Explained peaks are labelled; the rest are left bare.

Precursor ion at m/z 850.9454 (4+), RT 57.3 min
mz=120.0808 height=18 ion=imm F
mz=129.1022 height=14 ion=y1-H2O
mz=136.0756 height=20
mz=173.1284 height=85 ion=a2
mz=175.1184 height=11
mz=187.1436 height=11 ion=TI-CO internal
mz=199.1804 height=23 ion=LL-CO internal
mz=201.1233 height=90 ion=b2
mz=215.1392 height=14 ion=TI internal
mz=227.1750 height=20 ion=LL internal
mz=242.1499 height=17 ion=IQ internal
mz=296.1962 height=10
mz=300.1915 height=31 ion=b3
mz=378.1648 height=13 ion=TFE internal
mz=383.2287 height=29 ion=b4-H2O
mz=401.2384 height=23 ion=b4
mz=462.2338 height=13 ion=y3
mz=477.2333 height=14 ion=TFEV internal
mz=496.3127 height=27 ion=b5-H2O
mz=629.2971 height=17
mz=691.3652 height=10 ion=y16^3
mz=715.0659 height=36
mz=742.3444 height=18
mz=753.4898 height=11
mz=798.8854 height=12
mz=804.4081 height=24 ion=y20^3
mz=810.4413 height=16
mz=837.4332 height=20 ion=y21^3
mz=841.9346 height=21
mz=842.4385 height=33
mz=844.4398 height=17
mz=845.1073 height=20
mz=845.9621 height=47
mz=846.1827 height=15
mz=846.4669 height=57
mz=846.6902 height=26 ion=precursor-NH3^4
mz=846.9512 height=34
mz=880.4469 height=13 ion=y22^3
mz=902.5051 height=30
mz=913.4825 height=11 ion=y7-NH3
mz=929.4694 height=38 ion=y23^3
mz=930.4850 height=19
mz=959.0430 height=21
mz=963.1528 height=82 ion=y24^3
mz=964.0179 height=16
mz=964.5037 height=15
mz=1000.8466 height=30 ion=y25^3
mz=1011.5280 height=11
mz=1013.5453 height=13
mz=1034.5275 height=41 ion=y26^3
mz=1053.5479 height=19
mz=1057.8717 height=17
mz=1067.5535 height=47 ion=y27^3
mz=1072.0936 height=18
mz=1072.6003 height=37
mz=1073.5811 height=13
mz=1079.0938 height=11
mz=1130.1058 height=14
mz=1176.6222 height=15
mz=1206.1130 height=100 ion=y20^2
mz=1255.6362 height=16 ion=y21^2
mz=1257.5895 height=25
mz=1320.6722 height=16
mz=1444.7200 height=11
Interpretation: SIVTITFEVPGNAKEEHLNMFIQNLLWEK (90%)
Formula: C156H242N38O45S
Precursor error: -0.4 ppm
Share of listed intensity explained: 56%
Cleavages seen: 10 of 28
Neutral mass: 3399.752 Da

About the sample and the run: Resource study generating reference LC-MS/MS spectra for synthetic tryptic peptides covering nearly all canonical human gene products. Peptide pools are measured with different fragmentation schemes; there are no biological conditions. The sample: run type: standard. Fragmentation = HCD. Origin: chemical peptide synthesis.